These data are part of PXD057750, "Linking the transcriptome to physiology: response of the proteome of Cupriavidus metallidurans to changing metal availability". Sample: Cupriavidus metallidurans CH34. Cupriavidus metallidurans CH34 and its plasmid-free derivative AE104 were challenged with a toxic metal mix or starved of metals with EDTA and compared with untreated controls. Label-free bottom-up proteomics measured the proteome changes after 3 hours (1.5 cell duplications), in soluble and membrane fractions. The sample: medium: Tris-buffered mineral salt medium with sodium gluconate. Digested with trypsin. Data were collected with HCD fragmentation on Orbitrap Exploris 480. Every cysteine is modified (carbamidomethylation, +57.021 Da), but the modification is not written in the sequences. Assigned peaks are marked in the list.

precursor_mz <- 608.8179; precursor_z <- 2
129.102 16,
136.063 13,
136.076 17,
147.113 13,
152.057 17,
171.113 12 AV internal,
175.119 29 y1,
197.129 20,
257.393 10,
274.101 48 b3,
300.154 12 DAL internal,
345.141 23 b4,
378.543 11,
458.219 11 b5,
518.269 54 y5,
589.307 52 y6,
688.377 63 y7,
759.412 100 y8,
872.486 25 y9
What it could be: {"ASDALAVAGTANR": "almost certain, 99%"}
Mods: none
Formula: C49H85N17O19
Precursor error: +0.4 ppm
Intensity explained: 79%
Cleavages seen: 7 of 12
Protein match: Glutamine--fructose-6-phosphate aminotransferase [isomerizing] (glmS, Q1LS03)
Location: 196-208
Species: Cupriavidus metallidurans
Peptide ends: one end was not made by the enzyme